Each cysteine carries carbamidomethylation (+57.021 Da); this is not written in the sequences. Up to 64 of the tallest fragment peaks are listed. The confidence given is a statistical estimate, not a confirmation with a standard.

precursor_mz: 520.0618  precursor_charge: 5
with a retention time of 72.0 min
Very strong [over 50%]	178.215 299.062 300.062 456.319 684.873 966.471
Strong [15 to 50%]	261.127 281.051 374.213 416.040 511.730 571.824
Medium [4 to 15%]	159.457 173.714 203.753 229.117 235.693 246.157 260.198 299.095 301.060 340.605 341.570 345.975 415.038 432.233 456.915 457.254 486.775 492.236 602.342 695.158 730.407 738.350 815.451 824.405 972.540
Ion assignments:
246.16 y2 +AR
602.34 y4 +NK(+114.04)
730.41 y5 +Q
972.54 y6 +K(+114.04)
486.78 y6++
571.82 y8++ +GI
684.87 y10++ +PE
456.92 y10+++
738.35 b7
966.47 b9 +LD
492.24 b5-H2O
Interpretation: AAVMHDILDMMPEGIK(+114.04)QNK(+114.04)AR (confidence 40%)
Measured neutral mass: 2595.273 Da

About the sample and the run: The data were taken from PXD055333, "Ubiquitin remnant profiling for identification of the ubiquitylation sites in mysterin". Sample from Homo sapiens. Experimental condition: strain: HEK293T; material: cells; genotype: mysterin RING finger and ATPase mutant (H4014N/K2426A/K2775A) overexpression; extract: K-ε-GG ubiquitin remnant peptide enrichment. Proteins were subjected to digestion with trypsin. Instrument: Orbitrap Fusion Lumos, HCD.